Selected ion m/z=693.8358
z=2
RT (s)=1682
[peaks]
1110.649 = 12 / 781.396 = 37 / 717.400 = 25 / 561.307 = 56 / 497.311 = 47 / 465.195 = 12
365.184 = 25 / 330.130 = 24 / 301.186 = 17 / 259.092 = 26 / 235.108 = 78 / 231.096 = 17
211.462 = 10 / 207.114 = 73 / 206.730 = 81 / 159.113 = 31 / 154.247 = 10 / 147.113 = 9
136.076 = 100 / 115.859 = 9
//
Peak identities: 147.113: y(1) | 365.184: y(3) | 561.307: y(5) | 781.396: y(7) | 235.108: b(2) | 301.186: y(3)-CH4SO | 497.311: y(5)-CH4SO | 207.114: a(2) | 231.096: int(EE-CO) | 259.092: int(EE) | 330.130: int(AEE) | 136.076: immonium Y
ID: YAEEIGYPVAM[Oxidation]K - 0.90
Mods: oxidation on M11; Calculated mass: 1385.6537 Da; Error: +2.4 ppm; Bond coverage: 5 of 11; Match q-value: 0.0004; From protein: Acetate--CoA ligase [ADP-forming] II subunit beta (acdBII, Q8TZY8); Residues: 51-62; Organism: Pyrococcus furiosus

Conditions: The biological material was derived from Pyrococcus furiosus. Recorded for this sample: strain: HisOnly; material: His-tag affinity eluate from cell lysate; genotype: plasmid expressing 6xHis-tag only; treatment: pulldown bait: His-tag only (control); time: 12 hours growth; medium: half-strength SME with yeast extract, peptone, pyruvate; setting: 95 °C, anaerobic. Peptides were produced with trypsin as the protease. The instrument used was Q Exactive HF.